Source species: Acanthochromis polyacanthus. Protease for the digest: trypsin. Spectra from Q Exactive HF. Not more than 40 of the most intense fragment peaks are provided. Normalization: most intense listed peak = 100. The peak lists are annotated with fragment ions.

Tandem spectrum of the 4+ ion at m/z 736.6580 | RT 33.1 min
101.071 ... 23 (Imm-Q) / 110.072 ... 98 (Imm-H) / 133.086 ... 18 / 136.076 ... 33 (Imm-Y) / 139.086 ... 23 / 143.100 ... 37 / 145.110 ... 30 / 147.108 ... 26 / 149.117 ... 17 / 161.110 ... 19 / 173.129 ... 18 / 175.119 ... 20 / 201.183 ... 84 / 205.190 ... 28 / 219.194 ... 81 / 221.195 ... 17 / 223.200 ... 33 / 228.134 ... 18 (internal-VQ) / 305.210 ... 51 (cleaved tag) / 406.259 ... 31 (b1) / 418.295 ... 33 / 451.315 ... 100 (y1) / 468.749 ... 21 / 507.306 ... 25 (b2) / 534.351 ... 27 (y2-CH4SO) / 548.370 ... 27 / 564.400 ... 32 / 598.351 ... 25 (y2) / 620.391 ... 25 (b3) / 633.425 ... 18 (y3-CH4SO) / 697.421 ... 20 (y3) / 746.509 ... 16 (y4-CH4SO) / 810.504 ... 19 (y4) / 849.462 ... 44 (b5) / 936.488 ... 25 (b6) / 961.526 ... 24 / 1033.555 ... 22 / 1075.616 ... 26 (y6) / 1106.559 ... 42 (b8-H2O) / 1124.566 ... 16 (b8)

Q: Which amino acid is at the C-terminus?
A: The residue is lysine (K).

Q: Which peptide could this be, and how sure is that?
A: (+304.21)-TTLDNSSTVQYAGLIHQLVM(+15.99)K(+304.21)
Match confidence: high, 99%
Lower-ranked matches: nothing close

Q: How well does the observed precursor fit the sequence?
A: Expected m/z 736.6572; deviation +1.1 ppm.

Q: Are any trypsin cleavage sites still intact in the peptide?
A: No.

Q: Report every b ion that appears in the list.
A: b1, b2, b3, b5, b6 and b8.

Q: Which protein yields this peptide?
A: Dynein light chain roadblock (A0A3Q1EJ36), residues 32 to 52 (not unique: other genes encoding it, 1).